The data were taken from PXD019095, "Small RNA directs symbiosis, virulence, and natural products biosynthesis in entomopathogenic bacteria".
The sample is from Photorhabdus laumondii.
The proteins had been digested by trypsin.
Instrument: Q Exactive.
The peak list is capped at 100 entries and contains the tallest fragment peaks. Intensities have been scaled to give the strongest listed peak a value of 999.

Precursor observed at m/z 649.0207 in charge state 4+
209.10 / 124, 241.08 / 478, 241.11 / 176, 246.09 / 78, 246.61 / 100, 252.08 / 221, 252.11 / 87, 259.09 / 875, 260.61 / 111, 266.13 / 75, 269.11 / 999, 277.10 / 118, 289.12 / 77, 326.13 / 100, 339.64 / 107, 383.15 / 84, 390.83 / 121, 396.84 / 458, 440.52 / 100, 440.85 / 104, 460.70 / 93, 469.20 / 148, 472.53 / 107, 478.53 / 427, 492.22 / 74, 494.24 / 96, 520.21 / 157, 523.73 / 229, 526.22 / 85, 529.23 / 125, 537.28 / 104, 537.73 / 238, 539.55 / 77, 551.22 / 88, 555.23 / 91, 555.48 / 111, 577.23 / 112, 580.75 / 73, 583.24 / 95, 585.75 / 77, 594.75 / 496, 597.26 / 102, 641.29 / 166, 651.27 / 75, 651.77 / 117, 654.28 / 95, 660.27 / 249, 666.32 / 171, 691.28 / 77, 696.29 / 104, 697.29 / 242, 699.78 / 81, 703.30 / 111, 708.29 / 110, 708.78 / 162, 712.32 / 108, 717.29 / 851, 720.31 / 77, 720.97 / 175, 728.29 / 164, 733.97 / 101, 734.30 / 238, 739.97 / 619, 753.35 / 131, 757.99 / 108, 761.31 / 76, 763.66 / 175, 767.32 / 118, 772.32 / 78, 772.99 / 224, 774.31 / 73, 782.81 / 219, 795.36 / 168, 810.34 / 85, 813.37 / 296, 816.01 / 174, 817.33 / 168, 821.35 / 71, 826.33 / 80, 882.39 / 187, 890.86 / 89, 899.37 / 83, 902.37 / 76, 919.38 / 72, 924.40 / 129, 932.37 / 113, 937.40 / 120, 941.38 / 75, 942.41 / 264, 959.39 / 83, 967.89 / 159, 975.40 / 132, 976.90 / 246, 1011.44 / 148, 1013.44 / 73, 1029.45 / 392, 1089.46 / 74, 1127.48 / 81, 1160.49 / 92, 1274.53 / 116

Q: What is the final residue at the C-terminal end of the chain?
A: E, glutamate.

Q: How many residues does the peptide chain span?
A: 25 residues.

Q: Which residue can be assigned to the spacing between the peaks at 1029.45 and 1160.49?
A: The peaks are 131.04 apart, matching methionine (M) with residue mass 131.04.

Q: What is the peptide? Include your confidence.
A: MHGGHGTTTGHNMNMSETAHAGVEE
Confidence: 99%

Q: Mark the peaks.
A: b2 at 269.11 | y2-H2O at 259.09 | b14++ at 717.29 | b22+++ at 739.97 | b12++ at 594.75 | b12+++ at 396.84 | b14+++ at 478.53 | y10 at 1029.45 | y8 at 813.37 | y9 at 942.41 | b13++ at 660.27 | b19++ at 976.90 | b20+++ at 697.29 | b11++ at 537.73 | b23+++ at 772.99 | b15++ at 782.81 | a2 at 241.11 | b21+++ at 720.97 | b24+++ at 816.01 | y8-H2O at 795.36 | b16-H2O++ at 817.33 | y6 at 641.29 | b14-NH3++ at 708.78 | b19-H2O++ at 967.89 | b5 at 520.21 | b10++ at 469.20 | y10-H2O at 1011.44 | y9-H2O at 924.40 | internal AH at 209.10 | b10 at 937.40 | y2 at 277.10 | b13-H2O++ iso1 at 651.77 | y12 at 1274.53 | b18-H2O++ at 932.37 | b6 at 577.23 | y13++ at 703.30 | b5++ at 260.61 | b14-H2O++ at 708.29 | y7 at 712.32 | b7++ at 339.64 | b13+++ iso1 at 440.85 | b13+++ at 440.52 | b3 at 326.13 | y11 at 1160.49 | b17++ at 890.86 | b16+++ at 551.22 | internal HN at 252.11 | b4 at 383.15 | b16++ at 826.33 | internal NM at 246.09 | b6++ at 289.12 | b12-H2O++ at 585.75 | b8-H2O at 761.31 | internal HAG at 266.13 | b13-H2O++ at 651.27 | b18++ at 941.38 | a5 at 492.22 | y11++ at 580.75 | b10-H2O at 919.38 | y24+++ at 821.35